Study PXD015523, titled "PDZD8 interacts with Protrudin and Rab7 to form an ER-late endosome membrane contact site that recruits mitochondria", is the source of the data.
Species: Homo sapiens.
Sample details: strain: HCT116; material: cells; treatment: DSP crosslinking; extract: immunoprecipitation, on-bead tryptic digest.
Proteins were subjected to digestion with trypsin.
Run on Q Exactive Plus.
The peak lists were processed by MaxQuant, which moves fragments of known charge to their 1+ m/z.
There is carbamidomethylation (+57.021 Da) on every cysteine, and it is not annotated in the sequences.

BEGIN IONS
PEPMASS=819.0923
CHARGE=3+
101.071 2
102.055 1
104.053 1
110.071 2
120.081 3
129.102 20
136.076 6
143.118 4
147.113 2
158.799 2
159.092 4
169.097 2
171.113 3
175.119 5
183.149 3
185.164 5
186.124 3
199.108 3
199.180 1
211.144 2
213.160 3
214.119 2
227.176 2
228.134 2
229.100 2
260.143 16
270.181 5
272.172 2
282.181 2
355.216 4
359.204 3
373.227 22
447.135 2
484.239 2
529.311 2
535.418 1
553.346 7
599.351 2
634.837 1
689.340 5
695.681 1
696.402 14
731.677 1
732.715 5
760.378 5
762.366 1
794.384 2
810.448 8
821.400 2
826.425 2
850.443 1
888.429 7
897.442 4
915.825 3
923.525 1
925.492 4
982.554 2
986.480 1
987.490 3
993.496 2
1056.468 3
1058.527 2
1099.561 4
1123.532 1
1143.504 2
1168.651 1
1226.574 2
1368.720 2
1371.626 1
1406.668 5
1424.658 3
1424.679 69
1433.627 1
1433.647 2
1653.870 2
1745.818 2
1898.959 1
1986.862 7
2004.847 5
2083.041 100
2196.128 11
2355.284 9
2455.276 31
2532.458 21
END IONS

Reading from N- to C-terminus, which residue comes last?
Arginine (R).

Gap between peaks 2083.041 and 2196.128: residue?
Gap: 113.087 | Match: leucine or isoleucine (L/I) | Residue mass: 113.084

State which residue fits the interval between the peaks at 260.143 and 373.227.
The gap is 113.084, which matches leucine or isoleucine (L/I), residue mass 113.084.

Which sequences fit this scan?
MKIPSNMWVEAWETAKPIPAR
P(correct): 99%

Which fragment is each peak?
y18 2083.041; prec 2455.276; b3 373.227; b2 260.143; y19 2196.128; y5 553.346; y19³⁺ 732.715; y1 175.119; b3-H2O 355.216; W immonium 159.092; int IPA 282.181; y12 1368.720; y17²⁺ 993.496; y14 1653.870; M immonium 104.053; E immonium 102.055; y16 1898.959; y10 1168.651